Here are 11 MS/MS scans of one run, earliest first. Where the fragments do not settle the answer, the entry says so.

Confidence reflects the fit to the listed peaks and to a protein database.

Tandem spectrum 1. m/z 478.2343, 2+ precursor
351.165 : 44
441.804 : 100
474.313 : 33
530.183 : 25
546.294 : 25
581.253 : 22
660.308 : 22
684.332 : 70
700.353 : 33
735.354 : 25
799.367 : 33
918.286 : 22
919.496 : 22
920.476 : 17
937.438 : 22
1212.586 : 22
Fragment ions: 351.165 y3; 684.332 y6; 799.367 y7
Best hit: GVDYAVGM[+15.9949]K [toss-up, 55%] or something else [toss-up, 45%]

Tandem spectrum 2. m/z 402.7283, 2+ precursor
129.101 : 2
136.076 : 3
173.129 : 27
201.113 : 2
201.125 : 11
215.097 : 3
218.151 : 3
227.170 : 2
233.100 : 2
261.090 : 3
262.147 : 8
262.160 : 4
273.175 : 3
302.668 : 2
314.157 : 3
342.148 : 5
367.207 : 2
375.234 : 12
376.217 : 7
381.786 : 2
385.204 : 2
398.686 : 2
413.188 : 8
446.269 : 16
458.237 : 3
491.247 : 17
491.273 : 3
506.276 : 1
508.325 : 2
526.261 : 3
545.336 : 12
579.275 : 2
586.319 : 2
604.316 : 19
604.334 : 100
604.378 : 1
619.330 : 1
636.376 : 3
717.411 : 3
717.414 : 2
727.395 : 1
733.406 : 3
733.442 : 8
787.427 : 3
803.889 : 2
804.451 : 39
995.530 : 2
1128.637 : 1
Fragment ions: 129.101 y1-H2O; 173.129 a2; 201.125 b2; 218.151 y2; 302.668 y6^2; 376.217 y4; 491.247 y5; 586.319 y6-H2O; 604.334 y6; 717.414 y7; 804.451 prec
Best hit: SLLDSAAK [very likely, 85%] or something else [long shot, 15%]
Precursor error: +3.9 ppm; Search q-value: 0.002

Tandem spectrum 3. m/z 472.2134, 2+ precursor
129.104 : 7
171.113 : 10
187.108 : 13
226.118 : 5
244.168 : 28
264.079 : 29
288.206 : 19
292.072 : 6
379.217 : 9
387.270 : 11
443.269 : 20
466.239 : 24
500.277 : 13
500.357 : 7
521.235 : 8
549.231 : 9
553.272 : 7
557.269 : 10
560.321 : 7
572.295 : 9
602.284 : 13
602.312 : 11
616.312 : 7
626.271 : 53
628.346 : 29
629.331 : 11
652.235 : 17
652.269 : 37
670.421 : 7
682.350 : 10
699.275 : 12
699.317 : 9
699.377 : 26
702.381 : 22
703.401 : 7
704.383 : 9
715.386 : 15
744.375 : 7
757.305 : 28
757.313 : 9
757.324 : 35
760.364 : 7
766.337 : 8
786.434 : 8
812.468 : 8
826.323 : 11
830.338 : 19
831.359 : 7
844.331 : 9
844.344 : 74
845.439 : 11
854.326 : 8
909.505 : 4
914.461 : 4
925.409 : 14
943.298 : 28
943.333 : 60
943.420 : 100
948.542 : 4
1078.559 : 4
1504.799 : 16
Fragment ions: 187.108 b2; 466.239 y4; 626.271 y5; 757.313 y6; 844.344 y7
Best hit: VSMC[+57.0215]SGFR [likely, 75%] or something else [long shot, 25%]

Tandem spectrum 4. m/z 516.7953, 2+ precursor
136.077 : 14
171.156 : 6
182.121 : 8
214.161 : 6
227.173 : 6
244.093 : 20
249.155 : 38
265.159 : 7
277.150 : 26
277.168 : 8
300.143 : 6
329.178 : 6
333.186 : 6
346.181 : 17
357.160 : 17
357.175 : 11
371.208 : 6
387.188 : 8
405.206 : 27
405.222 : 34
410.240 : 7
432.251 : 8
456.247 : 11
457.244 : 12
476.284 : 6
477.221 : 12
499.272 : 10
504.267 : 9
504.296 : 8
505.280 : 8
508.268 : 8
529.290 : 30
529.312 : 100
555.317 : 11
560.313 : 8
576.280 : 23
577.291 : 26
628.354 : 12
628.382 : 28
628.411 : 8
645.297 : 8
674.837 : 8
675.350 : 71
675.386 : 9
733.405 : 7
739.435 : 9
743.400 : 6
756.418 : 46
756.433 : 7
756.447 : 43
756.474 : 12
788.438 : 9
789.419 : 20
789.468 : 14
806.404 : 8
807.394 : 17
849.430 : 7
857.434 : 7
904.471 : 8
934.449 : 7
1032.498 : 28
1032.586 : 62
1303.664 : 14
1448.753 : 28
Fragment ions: none made
Best hit: unidentified

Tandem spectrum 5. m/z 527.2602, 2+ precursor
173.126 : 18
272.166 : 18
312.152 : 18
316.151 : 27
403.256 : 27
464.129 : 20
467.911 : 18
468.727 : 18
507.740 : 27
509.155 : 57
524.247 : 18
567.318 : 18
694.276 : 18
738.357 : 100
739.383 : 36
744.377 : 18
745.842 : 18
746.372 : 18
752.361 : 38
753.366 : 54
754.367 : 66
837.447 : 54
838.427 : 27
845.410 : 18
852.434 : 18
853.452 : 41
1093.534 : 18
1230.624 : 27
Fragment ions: none made
Best hit: unassigned

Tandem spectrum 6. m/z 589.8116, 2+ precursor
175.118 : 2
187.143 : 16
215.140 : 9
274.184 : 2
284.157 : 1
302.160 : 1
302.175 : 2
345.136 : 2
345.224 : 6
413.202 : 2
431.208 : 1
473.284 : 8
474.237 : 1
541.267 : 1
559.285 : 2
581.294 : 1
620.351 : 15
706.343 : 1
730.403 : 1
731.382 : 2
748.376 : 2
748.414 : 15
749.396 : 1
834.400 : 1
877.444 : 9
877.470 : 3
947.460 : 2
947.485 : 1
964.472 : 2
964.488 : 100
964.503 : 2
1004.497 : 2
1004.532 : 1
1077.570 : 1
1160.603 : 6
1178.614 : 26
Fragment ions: none made
Best hit: not identified

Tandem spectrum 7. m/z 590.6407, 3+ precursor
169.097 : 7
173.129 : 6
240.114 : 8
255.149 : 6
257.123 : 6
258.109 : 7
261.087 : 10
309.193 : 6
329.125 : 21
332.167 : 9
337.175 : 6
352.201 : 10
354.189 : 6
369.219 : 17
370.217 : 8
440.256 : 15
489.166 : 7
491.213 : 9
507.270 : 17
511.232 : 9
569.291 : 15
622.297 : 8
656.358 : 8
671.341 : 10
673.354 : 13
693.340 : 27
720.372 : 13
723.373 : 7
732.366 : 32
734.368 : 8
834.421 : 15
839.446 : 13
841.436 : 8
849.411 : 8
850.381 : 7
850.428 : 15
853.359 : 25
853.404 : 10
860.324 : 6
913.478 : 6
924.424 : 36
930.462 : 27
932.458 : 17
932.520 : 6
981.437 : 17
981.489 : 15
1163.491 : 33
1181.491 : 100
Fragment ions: none made
Best hit: no confident match

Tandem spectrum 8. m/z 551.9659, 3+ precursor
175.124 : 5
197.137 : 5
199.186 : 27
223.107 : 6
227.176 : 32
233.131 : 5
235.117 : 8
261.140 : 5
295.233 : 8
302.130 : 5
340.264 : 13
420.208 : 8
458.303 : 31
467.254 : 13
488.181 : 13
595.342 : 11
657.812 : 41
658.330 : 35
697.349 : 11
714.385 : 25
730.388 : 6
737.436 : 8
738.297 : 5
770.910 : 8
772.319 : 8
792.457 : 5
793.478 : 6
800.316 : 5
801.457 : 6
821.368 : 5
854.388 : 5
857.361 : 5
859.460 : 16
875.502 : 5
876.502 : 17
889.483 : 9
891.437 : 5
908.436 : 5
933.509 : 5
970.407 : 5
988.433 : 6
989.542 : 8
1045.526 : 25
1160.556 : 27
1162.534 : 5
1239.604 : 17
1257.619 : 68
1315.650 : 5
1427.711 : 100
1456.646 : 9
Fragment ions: none made
Best hit: not identified

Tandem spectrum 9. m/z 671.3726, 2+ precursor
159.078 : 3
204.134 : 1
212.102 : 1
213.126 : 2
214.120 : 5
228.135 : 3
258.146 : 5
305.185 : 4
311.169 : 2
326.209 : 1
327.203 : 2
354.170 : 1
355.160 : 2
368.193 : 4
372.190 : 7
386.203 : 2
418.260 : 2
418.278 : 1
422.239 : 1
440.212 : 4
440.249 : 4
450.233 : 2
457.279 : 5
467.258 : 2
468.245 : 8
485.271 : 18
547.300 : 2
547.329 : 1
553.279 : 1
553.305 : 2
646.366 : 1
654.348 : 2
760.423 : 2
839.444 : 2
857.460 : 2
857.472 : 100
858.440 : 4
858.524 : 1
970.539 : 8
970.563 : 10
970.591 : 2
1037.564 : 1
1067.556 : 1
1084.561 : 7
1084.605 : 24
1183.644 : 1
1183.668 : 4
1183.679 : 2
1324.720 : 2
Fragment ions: none made
Best hit: no reliable match

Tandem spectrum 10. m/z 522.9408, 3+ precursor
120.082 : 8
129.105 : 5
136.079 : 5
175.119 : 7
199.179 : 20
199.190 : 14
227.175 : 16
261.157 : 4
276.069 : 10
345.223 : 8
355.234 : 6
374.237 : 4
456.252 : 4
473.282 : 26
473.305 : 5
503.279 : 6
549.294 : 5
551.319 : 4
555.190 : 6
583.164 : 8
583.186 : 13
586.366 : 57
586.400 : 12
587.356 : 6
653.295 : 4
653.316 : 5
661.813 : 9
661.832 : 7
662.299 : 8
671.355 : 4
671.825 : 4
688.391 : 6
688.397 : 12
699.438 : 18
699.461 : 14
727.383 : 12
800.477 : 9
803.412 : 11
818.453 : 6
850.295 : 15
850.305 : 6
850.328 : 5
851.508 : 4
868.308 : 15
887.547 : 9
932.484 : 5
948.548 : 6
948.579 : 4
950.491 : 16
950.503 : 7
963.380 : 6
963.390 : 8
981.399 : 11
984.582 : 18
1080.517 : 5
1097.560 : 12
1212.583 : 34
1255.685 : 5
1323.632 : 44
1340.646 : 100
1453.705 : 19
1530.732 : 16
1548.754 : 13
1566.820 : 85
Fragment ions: none made
Best hit: no reliable match

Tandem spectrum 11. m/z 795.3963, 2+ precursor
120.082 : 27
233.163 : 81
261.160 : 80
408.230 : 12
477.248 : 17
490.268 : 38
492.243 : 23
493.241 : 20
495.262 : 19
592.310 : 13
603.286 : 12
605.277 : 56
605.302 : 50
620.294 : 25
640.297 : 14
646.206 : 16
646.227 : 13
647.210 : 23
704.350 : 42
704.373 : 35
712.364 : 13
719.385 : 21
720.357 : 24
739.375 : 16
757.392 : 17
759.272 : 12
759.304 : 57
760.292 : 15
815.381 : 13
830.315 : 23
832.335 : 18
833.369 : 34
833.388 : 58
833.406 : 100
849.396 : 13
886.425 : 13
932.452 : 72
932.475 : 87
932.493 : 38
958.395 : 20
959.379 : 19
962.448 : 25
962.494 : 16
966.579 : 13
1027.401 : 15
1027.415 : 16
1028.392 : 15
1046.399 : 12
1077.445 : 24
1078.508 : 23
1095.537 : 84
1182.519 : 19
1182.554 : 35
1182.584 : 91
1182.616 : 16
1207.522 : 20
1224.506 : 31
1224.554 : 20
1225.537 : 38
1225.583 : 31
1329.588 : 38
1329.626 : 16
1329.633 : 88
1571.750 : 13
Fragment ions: none made
Best hit: unidentified

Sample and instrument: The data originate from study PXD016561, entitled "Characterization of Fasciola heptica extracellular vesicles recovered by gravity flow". Organism of origin: Fasciola hepatica. The study characterises the protein cargo of extracellular vesicles released in vitro by adult Fasciola hepatica and isolated by a gravity flow dialysis method, comparing it with vesicles from differential centrifugation, and tests their immunomodulatory effects on murine dendritic cells. The deposited data are a shotgun proteomics identification of the gravity-flow vesicles. Recorded for this sample: material: extracellular vesicles from excretory-secretory products; time: adult stage, 5 h culture; extract: gravity flow dialysis isolation. The protein sample was treated with trypsin for digestion.